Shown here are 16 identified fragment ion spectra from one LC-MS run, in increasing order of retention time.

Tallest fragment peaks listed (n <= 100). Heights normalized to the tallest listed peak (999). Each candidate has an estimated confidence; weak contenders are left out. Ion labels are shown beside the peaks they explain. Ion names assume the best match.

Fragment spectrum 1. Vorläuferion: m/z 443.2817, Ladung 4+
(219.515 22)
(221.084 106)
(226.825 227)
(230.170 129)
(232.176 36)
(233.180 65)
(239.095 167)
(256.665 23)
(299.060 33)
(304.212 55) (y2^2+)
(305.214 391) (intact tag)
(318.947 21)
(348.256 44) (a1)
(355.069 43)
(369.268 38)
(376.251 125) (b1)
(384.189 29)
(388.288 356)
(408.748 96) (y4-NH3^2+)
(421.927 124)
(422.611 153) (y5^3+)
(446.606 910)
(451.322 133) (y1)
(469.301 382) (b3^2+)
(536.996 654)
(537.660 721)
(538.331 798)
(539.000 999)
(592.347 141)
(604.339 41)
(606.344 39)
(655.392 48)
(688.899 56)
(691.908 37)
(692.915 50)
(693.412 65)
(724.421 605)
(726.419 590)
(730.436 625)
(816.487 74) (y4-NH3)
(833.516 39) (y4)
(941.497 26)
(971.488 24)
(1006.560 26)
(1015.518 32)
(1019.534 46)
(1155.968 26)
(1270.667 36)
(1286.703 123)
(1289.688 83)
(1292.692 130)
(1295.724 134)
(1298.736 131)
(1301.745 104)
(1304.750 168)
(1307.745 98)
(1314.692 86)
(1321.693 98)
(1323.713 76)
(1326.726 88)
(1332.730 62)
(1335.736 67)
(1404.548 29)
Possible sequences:
#1 (+304.21)-AEK(+304.21)PERK(+304.21) (90%)

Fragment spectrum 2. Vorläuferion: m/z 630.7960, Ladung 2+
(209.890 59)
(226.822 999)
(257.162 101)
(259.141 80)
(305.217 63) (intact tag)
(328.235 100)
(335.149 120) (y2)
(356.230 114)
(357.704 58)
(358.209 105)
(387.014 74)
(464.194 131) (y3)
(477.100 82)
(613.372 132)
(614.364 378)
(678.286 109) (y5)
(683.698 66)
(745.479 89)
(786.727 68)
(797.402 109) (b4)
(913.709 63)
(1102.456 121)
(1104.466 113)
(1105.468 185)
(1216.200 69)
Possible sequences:
#1 (+304.21)-YDVDEC(+57.02)R (90%)

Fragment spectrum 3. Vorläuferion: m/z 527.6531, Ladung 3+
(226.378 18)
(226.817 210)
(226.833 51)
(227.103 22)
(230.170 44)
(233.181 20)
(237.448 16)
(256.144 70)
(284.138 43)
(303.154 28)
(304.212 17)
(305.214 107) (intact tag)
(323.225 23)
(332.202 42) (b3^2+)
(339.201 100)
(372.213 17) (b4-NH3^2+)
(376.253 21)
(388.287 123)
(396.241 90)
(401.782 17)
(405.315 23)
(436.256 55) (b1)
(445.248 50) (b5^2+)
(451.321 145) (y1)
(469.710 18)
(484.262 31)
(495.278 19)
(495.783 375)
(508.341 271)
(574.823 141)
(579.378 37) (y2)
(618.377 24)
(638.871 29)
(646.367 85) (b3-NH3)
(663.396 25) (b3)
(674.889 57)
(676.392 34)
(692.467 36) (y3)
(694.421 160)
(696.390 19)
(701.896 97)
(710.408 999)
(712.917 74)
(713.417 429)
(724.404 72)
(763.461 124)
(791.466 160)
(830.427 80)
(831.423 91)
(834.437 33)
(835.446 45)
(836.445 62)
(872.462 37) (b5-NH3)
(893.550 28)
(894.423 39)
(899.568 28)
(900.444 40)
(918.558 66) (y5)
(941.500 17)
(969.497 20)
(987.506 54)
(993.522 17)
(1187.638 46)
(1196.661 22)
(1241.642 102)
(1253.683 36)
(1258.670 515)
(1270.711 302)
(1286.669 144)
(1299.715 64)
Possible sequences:
#1 (+304.21)-MARPEIQK(+304.21) (90%)

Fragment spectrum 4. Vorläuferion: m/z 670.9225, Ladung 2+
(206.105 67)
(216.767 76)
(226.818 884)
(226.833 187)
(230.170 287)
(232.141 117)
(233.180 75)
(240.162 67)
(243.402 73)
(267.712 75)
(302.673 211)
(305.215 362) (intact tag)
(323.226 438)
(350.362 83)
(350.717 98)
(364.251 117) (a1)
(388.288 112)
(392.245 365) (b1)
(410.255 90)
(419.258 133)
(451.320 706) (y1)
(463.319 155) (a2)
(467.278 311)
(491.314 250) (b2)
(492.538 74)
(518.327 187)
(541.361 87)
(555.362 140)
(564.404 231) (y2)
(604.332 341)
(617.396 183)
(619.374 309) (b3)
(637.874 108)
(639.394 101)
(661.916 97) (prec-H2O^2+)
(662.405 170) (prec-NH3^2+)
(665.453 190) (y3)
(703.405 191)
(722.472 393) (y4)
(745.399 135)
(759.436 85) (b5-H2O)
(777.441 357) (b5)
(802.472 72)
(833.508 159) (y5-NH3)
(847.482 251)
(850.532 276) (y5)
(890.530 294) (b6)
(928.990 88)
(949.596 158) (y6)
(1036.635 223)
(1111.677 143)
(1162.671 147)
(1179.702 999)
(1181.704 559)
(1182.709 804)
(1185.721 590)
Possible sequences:
#1 (+304.21)-SVQGTLK(+304.21) (99%)

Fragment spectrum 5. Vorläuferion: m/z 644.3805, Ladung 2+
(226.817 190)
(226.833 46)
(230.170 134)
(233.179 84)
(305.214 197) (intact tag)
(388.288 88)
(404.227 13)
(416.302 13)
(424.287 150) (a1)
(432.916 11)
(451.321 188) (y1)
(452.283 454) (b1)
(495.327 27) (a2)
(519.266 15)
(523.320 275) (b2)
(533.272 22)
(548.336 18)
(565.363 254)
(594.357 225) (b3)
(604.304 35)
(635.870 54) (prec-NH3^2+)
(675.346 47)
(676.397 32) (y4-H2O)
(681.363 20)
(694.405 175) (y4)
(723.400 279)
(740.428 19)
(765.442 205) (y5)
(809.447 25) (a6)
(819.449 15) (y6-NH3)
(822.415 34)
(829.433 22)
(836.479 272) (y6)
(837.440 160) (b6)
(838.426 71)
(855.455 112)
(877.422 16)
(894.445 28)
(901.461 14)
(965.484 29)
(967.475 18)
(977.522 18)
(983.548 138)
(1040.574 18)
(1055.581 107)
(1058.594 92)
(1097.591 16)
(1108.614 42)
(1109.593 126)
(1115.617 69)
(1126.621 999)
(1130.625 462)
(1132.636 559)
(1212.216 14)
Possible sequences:
#1 (+304.21)-FAADAGK(+304.21) (90%)

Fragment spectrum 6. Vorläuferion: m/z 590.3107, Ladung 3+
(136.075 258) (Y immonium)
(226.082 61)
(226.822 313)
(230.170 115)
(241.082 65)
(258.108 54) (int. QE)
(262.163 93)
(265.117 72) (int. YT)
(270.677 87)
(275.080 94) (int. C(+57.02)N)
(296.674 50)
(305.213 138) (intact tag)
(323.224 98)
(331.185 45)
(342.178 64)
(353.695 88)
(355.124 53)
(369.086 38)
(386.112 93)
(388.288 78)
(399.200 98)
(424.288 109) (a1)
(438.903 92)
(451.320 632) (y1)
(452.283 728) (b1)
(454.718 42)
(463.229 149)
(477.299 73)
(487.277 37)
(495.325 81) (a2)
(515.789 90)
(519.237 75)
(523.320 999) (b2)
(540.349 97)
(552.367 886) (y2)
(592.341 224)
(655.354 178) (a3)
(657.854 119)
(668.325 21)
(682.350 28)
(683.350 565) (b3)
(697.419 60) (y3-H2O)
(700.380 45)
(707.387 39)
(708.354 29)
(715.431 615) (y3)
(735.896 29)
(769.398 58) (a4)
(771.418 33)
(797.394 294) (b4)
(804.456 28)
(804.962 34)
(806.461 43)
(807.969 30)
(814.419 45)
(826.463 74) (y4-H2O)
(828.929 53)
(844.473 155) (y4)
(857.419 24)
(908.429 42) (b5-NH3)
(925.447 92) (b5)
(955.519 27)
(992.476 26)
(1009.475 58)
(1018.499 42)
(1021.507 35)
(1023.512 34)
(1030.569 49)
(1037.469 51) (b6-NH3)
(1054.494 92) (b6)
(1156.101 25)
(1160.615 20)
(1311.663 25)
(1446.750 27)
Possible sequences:
#1 (+304.21)-FAC(+57.02)NQEYTK(+304.21) (99%)

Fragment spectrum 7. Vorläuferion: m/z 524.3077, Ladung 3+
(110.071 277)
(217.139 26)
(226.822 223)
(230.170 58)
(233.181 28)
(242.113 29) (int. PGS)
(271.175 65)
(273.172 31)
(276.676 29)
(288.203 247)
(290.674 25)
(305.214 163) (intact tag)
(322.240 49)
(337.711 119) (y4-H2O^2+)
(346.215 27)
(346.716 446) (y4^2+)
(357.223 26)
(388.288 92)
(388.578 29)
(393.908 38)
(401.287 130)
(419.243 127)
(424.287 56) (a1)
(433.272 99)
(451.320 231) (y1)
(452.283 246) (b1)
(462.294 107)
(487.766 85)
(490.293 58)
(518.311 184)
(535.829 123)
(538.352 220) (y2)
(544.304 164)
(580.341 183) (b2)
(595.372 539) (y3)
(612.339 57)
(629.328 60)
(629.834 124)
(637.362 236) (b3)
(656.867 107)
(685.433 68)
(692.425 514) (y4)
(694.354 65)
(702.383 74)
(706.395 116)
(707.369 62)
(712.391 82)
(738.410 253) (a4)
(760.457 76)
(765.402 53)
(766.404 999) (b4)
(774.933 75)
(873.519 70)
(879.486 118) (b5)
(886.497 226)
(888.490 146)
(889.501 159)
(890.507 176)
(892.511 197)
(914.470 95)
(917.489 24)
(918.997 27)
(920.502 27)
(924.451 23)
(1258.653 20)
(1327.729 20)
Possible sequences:
#1 (+304.21)-FQGEIPGSK(+304.21) (99%)

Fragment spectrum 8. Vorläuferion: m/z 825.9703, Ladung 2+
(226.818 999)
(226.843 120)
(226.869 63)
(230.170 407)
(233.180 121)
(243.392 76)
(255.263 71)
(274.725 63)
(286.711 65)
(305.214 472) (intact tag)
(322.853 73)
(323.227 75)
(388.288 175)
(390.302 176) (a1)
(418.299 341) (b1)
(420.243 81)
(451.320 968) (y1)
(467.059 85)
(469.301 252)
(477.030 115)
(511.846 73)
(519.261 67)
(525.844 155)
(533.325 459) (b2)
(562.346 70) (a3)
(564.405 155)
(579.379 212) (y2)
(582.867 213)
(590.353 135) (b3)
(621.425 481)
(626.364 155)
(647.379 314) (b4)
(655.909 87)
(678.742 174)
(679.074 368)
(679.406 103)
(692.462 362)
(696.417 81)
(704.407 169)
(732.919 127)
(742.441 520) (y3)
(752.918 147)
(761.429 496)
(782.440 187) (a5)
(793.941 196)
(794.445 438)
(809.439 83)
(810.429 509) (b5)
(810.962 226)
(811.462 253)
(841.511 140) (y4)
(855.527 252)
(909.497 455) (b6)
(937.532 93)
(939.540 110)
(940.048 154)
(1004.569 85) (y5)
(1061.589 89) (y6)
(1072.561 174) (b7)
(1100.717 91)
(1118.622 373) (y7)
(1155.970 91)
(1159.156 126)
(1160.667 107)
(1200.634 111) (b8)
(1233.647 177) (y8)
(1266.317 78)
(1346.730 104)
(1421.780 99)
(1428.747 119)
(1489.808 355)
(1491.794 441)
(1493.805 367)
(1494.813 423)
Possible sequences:
#1 (+304.21)-LDGGYVYQK(+304.21) (99%)

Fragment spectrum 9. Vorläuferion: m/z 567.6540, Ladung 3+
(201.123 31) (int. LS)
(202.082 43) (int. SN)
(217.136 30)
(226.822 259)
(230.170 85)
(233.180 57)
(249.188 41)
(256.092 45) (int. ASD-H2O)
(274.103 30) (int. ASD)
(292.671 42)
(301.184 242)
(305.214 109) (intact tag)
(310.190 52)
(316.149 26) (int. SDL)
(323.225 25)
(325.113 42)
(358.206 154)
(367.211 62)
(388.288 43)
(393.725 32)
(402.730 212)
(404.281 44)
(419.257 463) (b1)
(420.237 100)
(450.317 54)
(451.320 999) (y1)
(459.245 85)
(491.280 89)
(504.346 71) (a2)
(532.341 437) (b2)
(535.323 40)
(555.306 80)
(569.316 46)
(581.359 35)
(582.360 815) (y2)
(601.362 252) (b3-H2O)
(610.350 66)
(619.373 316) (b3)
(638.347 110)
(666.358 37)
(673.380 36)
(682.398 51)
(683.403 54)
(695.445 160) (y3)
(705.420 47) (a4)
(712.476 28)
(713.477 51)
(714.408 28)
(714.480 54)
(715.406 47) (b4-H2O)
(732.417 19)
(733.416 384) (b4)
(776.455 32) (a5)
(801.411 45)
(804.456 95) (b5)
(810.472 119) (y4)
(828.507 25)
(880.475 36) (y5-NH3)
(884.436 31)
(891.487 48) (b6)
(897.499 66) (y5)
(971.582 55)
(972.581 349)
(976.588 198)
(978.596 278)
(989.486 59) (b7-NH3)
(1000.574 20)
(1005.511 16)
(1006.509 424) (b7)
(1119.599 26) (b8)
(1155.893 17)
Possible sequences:
#1 (+304.21)-NLSNASDLMK(+304.21) (99%)
Probable co-eluting peptide: (+304.21)-EGFYNNTIFHR, charge 3, m/z 567.96; its peaks: 459.245 [y3], 491.280 [b2], 638.347 [b3], 673.380 [y5], 801.411 [b4]

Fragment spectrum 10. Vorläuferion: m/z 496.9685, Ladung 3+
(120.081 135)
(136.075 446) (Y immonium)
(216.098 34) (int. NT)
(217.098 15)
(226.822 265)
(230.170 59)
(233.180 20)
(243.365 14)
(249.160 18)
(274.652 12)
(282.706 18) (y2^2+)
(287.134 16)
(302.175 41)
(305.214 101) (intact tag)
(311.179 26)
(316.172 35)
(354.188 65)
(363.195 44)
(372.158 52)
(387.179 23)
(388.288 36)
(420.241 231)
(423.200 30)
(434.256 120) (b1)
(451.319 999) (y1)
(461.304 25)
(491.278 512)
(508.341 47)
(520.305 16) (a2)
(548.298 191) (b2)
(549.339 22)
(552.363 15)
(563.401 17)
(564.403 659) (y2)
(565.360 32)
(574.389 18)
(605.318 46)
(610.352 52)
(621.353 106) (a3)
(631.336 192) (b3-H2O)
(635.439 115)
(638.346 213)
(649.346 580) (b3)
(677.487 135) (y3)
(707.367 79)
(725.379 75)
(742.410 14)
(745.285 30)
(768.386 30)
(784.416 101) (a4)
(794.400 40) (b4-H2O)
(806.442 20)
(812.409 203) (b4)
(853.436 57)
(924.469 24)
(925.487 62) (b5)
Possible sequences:
#1 (+304.21)-ENTYLLK(+304.21) (98%)

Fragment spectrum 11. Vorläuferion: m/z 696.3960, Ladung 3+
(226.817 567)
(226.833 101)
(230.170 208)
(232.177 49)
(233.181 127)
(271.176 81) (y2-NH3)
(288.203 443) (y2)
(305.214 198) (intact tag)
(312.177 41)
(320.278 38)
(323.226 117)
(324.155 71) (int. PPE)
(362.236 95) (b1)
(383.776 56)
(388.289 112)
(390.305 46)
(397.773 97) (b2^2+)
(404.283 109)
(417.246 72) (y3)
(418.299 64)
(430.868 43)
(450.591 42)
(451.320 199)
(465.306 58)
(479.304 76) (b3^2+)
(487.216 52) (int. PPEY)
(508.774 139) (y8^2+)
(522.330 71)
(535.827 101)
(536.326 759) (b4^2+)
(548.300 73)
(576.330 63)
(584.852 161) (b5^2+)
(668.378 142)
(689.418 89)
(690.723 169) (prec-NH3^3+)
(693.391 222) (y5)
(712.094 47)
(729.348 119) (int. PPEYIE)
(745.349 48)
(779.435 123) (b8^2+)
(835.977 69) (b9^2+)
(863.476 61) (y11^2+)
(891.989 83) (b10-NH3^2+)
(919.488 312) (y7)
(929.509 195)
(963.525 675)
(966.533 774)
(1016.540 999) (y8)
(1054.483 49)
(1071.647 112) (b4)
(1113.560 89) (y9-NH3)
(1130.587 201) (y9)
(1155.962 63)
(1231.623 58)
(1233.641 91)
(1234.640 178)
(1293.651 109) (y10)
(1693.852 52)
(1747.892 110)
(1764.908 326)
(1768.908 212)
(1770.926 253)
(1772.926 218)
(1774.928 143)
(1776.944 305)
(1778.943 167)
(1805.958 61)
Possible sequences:
#1 (+304.21)-GK(+304.21)YNPPEYIELR (99%)

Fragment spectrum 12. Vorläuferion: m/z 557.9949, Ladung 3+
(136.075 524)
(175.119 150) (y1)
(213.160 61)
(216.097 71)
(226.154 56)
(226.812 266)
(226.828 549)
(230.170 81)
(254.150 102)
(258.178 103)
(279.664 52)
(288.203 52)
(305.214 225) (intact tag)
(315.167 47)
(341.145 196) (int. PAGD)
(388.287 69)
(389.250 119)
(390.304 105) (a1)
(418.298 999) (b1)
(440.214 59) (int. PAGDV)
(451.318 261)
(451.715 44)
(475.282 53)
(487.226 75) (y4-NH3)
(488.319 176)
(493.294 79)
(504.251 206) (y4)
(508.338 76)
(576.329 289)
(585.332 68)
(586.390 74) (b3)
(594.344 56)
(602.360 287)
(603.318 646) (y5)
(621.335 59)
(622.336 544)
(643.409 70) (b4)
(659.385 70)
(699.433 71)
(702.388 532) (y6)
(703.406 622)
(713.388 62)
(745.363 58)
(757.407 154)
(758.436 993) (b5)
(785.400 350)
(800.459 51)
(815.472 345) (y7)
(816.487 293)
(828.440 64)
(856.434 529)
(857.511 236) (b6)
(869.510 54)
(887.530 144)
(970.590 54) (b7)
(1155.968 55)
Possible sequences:
#1 (+304.21)-IPAGDVLVVNNTR (99%)

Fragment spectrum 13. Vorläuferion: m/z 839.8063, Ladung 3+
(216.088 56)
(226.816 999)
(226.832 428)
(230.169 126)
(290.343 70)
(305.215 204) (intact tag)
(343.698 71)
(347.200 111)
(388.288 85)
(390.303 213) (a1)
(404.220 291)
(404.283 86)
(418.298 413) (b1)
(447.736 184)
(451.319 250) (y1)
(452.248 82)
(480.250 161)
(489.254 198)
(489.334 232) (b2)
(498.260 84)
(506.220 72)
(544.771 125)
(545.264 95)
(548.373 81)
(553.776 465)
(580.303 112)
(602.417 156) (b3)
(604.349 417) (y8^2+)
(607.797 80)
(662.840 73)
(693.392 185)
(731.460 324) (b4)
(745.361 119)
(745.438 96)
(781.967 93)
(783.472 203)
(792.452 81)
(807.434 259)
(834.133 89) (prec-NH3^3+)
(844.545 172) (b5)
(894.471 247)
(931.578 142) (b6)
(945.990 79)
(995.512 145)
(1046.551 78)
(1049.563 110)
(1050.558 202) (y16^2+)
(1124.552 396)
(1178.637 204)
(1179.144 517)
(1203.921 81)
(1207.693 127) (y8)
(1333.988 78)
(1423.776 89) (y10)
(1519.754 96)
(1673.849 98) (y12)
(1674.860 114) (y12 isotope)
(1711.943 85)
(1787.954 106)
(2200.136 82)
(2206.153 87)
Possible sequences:
#1 (+304.21)-LALELSYTDATGLREEK(+304.21) (99%)

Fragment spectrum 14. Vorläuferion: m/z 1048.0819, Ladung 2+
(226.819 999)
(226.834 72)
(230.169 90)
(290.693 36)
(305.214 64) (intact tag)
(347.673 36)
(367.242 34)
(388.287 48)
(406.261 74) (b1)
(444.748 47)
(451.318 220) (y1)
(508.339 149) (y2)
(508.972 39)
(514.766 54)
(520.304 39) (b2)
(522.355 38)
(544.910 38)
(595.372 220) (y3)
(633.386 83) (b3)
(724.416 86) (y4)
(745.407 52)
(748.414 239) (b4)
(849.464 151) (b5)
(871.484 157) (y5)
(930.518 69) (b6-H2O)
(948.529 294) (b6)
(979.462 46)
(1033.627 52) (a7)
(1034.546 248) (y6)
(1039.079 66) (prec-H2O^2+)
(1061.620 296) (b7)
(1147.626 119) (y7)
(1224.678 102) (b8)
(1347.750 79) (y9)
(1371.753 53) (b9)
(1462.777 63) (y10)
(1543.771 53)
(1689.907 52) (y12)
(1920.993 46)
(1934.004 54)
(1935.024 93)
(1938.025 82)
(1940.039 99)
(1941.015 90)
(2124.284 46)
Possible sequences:
#1 (+304.21)-TNLDTVIYFESGK(+304.21) (99%)

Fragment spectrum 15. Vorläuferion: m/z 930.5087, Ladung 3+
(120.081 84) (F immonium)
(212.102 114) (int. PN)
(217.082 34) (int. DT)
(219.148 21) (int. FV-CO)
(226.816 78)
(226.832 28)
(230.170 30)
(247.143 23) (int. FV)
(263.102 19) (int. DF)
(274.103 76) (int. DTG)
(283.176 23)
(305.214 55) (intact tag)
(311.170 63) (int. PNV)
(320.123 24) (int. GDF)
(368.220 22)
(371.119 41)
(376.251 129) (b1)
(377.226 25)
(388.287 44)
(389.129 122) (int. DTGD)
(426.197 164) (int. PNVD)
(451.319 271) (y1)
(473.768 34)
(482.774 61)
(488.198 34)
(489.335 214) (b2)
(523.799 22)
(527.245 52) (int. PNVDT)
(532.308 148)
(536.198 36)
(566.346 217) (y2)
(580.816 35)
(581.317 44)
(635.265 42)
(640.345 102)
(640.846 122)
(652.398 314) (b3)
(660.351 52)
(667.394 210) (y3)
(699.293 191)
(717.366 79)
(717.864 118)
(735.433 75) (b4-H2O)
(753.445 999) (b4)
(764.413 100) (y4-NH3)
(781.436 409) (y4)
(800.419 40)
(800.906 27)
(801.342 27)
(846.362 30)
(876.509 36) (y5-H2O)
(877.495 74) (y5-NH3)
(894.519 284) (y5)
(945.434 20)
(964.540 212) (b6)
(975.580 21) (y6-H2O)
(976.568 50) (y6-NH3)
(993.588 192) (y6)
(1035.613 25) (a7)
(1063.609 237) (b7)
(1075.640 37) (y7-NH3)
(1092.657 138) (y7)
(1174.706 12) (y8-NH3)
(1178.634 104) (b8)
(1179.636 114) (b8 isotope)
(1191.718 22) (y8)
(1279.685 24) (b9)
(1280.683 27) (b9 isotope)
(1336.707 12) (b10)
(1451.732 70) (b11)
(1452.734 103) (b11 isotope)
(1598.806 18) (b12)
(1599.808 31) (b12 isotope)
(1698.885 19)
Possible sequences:
#1 (+304.21)-AIYTPNVDTGDFVVVINTDK(+304.21) (99%)

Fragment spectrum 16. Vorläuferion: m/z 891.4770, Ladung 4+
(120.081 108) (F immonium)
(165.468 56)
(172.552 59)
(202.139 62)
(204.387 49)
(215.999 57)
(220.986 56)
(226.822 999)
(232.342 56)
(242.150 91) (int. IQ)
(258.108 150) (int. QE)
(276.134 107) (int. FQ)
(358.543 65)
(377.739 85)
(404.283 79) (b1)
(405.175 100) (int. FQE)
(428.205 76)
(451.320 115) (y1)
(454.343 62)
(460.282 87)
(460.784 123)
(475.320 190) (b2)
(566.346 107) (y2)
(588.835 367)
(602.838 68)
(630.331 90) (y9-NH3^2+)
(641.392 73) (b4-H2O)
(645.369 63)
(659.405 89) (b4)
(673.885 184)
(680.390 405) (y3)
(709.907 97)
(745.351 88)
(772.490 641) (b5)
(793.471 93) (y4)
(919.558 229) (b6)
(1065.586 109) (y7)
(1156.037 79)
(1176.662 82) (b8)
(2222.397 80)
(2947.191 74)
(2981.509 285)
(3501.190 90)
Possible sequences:
#1 (+304.21)-VAPSIFQELGAEVIQLGDDPNGTNINDK(+304.21) (90%)

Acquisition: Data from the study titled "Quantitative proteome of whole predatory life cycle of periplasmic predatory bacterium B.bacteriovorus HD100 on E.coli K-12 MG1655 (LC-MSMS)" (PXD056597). Species: Bdellovibrio bacteriovorus HD100. The sample: strain: HD100 and K-12 MG1655; material: cell pellet; genotype: wild type; medium: Ca/HEPES buffer. The digest was prepared with trypsin. Measurements were performed with Orbitrap Fusion Lumos as the instrument.